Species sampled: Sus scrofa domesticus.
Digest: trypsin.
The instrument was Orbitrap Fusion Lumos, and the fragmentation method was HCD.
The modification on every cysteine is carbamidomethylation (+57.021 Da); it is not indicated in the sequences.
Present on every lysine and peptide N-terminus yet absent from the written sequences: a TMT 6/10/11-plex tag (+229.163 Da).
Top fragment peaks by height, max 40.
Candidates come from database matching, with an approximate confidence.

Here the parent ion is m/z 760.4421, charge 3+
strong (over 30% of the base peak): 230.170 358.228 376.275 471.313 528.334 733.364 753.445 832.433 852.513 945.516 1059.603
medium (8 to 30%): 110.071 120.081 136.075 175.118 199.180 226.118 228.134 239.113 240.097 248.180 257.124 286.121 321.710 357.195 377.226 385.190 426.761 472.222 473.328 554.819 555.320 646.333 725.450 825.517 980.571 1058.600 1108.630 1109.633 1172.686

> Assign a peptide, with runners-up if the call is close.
{"QLGPQVQQIILVSPMGVSR": "99%"}

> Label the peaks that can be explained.
753.445 (b5); 528.334 (b3); 230.170 (cleaved tag); 832.433 (y8); 358.228 (b1); 852.513 (b6); 733.364 (y7); 1059.603 (y10 isotope); 945.516 (y9); 471.313 (b2); 1058.600 (y10); 646.333 (y6); 175.118 (y1); 980.571 (b7); 725.450 (a5); 226.118 (internal-PQ); 228.134 (internal-QV); 257.124 (internal-QQ); 1109.633 (b8 isotope); 1108.630 (b8); 472.222 (internal-PMGVS); 286.121 (internal-PMG); 385.190 (internal-PMGV)

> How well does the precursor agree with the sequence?
Theory gives m/z 760.4417; the error is then +0.5 ppm.

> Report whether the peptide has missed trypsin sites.
No missed sites.

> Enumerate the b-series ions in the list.
b1, b2, b3, b5, b6, b7 and b8.

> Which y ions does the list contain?
y1, y6, y7, y8, y9 and y10.